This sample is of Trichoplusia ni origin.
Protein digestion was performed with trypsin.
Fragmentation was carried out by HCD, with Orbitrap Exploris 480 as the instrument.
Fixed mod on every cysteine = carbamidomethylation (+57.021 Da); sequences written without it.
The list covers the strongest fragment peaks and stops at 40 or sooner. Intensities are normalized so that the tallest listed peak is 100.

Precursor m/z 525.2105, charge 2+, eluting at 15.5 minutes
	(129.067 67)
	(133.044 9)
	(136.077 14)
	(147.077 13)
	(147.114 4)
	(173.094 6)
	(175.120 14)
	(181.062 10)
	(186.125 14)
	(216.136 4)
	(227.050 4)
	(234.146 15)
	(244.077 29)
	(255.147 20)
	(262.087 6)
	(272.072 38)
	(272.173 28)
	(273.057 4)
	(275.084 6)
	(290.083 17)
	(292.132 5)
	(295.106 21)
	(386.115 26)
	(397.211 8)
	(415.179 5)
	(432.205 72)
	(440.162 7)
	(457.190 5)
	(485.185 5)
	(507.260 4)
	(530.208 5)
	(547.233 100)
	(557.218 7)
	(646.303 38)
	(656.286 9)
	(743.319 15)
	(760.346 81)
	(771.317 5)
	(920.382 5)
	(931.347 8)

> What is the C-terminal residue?
R, arginine.

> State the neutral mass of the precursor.
A neutral mass of 1048.406 Da follows from (m/z − 1.00728) × 2.

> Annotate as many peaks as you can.
175.120 = y1 | 272.173 = y2 | 432.205 = y3 | 547.233 = y4 | 646.303 = y5 | 760.346 = y6 | 920.382 = y7 | 290.083 = b2 | 255.147 = y2-NH3 | 415.179 = y3-NH3 | 530.208 = y4-NH3 | 743.319 = y6-NH3 | 272.072 = b2-H2O | 386.115 = b3-H2O | 485.185 = b4-H2O | 262.087 = a2 | 275.084 = int(CN) | 133.044 = immonium C(cam)

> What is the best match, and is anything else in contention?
{"ECNVDCPR": "99%"}

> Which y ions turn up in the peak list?
y1, y2, y3, y4, y5, y6 and y7.